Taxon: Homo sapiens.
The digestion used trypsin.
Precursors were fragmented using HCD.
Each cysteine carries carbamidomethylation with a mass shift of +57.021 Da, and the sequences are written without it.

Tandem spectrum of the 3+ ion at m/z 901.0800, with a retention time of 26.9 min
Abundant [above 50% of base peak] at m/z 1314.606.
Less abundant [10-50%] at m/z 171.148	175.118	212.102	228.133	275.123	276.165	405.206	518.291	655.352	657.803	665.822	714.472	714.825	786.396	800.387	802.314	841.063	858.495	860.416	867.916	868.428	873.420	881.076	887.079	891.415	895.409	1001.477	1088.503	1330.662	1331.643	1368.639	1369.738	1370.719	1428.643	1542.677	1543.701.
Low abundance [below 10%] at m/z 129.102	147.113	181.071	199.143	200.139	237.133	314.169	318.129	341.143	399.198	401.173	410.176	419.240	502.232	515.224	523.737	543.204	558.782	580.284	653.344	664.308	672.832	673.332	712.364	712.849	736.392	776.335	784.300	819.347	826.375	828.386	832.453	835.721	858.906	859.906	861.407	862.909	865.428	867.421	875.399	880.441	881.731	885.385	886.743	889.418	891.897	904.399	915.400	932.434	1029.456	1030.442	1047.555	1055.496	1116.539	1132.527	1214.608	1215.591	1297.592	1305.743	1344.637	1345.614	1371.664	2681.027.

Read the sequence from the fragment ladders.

Precursor: m/z 901.0800; charge: 3+; neutral mass: 2700.218 Da.

Reading the y ions from the C-terminus, with water plus a proton (19.018) as the start:
y1 175.118: +156.100 = R
y2 276.165: +101.047 = T
y3 405.206: +129.041 = E
y4 518.291: +113.085 = L/I
y5 655.352: +137.061 = H
y6 786.396: +131.044 = M
y7 873.420: +87.024 = S
y8 1001.477: +128.057 = Q
y9 1088.503: +87.026 = S
y11 1314.606: +226.103 = tentatively E + P, order unknown
y12 1428.643: +114.037 = N
y13 1542.677: +114.034 = N
MH+ minus the last y ion: 1158.55 = an unresolved gap

b-ion ladder, read starting at the N-terminus, from a single proton (1.007):
b1 181.071: +180.064 = H with the terminal +43.01
b2 318.129: +137.058 = H
b? 819.347: +501.218 = an unresolved gap
b? 932.434: +113.087 = L/I

Between the cleavages of b 932.434 and y 1542.677, by the precursor mass: 227.12 = tentatively A + R, or L/I + N, or Q + V, order unknown

Putting the steps together: (carb)-HH{501.218}L{227.12}NN{226.103}SQSMHLETR. This is not a full sequence. L is written for L/I.

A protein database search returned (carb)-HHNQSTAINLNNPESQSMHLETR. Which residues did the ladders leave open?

Gap 501.218 -> NQSTA (501.218)
Gap 227.12 -> NL (227.127)
Gap 226.103 -> PE (226.095)
Total: 2700.242 Da calculated, 2700.218 Da from the precursor.

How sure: very strong, 99%
Interpreted peaks: {"175.118": "y1", "181.071": "b1", "200.139": "int. IN-CO", "212.102": "int. NP", "228.133": "int. IN", "276.165": "y2", "318.129": "b2", "341.143": "int. NPE", "401.173": "b7-H2O++", "405.206": "y3", "410.176": "b7++", "515.224": "b9-NH3++", "518.291": "y4", "523.737": "b9++", "543.204": "b4-NH3", "580.284": "b10++", "655.352": "y5", "657.803": "y11++", "714.825": "y12++", "786.396": "y6", "802.314": "b7-NH3", "819.347": "b7", "828.386": "y14++", "841.063": "y22+++", "873.420": "y7", "895.409": "precursor-NH3+++", "915.400": "b8-NH3", "932.434": "b8", "1001.477": "y8", "1029.456": "b9-NH3", "1088.503": "y9", "1297.592": "y11-NH3", "1314.606": "y11", "1428.643": "y12", "1542.677": "y13"}